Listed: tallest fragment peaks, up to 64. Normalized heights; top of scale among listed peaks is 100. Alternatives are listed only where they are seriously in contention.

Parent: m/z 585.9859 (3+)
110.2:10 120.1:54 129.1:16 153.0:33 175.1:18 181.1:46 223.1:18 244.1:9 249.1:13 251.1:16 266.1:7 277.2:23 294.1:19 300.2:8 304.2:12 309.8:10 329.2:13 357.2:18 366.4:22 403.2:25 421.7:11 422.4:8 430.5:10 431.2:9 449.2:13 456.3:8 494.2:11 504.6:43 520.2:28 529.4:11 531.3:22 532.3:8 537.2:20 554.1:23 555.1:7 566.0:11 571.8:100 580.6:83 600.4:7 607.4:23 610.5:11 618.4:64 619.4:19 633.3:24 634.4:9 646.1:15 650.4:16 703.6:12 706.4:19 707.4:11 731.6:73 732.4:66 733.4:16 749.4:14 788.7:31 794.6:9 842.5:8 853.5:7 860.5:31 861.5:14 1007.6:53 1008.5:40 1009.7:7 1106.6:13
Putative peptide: (carb)-HIGDALVFELSKVER 0.65
Neutral mass: 1754.936 Da
Interpreted peaks:
ion	m/z
immonium H	110.2
immonium F	120.1
a1	153.0
y1	175.1
b1	181.1
b2	294.1
y2	304.2
y5(2+)	309.8
y6(2+) or b7-H2O(2+)	366.4
y3	403.2
y7(2+) or y11(3+)	431.2
b8(2+) or b4-NH3	449.2
y8(2+)	504.6
y4	531.3
y4 isotope	532.3
b5	537.2
y9(2+)	554.1
y5-H2O	600.4
y10(2+)	610.5
y5	618.4
y5 isotope	619.4
y11(2+)	646.1
b6	650.4
y12(2+)	703.6
y13(2+) or y6	731.6
b7	749.4
y14(2+)	788.7
y7	860.5
y7 isotope	861.5
y8	1007.6
y8 isotope	1008.5
y9	1106.6

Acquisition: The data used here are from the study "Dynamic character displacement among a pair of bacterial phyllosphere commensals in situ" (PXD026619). The study's record names Rhizobium sp. Leaf68 and Sphingomonas sp. Leaf257. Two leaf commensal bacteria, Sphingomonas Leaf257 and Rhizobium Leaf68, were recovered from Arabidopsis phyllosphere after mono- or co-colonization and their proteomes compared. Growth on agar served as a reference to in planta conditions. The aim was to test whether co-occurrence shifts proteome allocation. Cleaved with trypsin. Instrument: Orbitrap Fusion (fragmentation by HCD). Fragment masses are of low resolution, good to about 0.5 m/z.